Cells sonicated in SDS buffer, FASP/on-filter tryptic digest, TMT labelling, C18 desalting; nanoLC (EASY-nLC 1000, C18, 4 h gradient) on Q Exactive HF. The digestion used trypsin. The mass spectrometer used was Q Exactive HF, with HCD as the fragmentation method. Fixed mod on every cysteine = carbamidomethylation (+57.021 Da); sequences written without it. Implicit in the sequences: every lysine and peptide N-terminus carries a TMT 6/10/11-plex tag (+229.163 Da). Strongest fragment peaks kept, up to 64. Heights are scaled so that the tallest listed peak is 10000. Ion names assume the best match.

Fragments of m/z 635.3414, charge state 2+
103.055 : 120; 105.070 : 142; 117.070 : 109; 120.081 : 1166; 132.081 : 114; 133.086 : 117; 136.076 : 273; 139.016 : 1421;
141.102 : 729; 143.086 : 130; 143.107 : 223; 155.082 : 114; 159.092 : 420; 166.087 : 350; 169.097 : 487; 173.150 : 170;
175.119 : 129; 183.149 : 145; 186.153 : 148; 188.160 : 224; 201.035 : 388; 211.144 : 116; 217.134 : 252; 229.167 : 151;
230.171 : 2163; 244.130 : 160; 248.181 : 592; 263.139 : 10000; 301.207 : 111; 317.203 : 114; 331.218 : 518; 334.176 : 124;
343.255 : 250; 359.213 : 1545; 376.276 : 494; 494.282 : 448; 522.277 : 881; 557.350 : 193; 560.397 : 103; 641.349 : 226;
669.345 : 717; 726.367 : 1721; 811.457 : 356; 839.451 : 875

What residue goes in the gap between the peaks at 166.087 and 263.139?
With a residue mass of 97.053, proline (P) matches the gap of 97.052.

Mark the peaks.
Imm-F 120.08, Imm-Y 136.08, int PA-CO 141.10, y1 166.09, int PA 169.10, int LP-CO 183.15, int LP 211.14, cleaved tag 230.17, y2 263.14, a1 331.22, y3 334.18, b1 359.21, a2 494.28, b2 522.28, a3 641.35, b3 669.35, b4 726.37, a5 811.46, b5 839.45

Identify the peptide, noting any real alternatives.
1. EYFGLPAPF: confident

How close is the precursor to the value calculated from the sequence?
Calculated m/z: 635.3395; error: +3.0 ppm.